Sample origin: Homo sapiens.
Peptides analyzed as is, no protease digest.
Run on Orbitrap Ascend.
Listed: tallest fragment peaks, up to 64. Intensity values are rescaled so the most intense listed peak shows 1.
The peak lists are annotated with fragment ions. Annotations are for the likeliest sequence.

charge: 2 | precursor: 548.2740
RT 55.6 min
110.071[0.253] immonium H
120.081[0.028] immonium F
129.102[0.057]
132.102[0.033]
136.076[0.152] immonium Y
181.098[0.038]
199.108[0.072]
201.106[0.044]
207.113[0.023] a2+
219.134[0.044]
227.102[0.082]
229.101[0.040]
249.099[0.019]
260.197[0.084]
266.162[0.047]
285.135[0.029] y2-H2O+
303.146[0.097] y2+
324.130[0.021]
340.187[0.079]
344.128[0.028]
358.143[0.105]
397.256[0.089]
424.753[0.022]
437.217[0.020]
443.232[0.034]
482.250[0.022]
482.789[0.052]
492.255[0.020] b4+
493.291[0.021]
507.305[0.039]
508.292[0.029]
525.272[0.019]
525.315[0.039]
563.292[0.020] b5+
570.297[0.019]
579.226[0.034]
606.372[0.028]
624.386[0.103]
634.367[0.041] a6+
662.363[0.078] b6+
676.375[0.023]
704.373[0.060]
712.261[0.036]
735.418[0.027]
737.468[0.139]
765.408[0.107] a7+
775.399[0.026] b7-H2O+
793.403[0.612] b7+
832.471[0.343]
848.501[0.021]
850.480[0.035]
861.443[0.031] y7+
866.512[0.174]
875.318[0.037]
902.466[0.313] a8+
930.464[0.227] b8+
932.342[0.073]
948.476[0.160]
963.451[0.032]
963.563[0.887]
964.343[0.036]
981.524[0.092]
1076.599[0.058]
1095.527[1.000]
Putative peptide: AYTRAVMHF 99%
PTMs: none | Chemical formula: C50H74N14O12S | Calculated monoisotopic mass: 1094.5331 Da | Precursor mass error: +0.3 ppm | Backbone bonds with an ion: 6 of 8 | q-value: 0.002 | From protein: Serine/threonine-protein kinase ATR (ATR, Q13535) | Location: 1650-1658 | Species: Homo sapiens | Neutral mass: 1094.533 Da | Residues whose order the peaks leave open: A1-Y2, T3-R4
Likely co-fragmented peptide: MPELVQHKL, 2+, precursor 547.81. Ions: 132.102 (y1+), 229.101 (b2+), 260.197 (y2+), 358.143 (b3+), 397.256 (y3+), 525.315 (y4+), 570.297 (b5+), 624.386 (y5+), 737.468 (y6+), 866.512 (y7+), 963.563 (y8+)